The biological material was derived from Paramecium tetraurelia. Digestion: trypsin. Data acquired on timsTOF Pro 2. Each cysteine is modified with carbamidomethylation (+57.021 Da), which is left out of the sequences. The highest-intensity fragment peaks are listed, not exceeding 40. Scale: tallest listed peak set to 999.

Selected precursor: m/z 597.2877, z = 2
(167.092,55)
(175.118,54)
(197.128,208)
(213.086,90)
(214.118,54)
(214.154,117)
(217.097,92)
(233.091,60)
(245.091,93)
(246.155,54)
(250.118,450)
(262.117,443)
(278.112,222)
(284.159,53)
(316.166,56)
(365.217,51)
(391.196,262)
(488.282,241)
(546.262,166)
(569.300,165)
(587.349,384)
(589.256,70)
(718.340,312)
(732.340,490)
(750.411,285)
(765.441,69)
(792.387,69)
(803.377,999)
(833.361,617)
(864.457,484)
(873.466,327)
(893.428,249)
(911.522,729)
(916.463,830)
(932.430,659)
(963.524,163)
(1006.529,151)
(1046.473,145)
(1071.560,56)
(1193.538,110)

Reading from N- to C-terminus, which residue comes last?
It is arginine (R).

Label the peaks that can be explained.
y1: 175.118
a2: 250.118
b2: 278.112
b3: 391.196
y4: 546.262
y5: 732.340
y6: 803.377
y7: 916.463

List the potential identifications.
NYLAWNEQR, probability 99%
Likely also present: FNVDTSGYYK, charge 2, m/z 597.28; its peaks: b2 262.117, y6 718.340, y7 833.361, y8 932.430, y9 1046.473